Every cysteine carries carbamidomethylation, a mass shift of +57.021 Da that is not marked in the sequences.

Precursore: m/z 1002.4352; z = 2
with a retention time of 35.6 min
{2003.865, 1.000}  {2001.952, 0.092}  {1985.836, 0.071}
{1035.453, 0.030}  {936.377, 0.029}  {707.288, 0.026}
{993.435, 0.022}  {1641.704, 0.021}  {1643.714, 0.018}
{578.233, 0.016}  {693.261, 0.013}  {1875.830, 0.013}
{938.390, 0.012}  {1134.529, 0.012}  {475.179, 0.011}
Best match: EESFVDYVVDKDECNR
Estimated confidence: good, 90%
Other candidates: -
Mods: only the fixed ones
Theoretical neutral mass: 2002.8578 Da
Precursor error: -1.0 ppm
Matched intensity: 85%
Backbone bonds with an ion: 6 of 15
Protein: acetyl-CoA C-acyltransferase (CCNA_03575, A0A0H3CFB3)
Location: 208-223
Taxon: Caulobacter vibrioides
Neutral mass: 2002.856 Da
Peak annotations: 475.179 b4-H2O, 578.233 y4, 693.261 y5, 707.288 b6, 936.377 y7, 993.435 parent-H2O++, 1035.453 y8, 1134.529 y9, 1641.704 y13-NH3, 2003.865 parent

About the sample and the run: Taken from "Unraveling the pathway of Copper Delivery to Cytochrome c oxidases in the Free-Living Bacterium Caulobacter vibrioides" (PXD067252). Taxonomy: Caulobacter vibrioides NA1000. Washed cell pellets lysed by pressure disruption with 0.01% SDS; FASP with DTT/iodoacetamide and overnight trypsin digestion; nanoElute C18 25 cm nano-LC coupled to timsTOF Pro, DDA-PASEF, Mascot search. Conditions of this sample: strain: NA1000; material: whole cells. Digest: trypsin. Spectrometer: timsTOF Pro.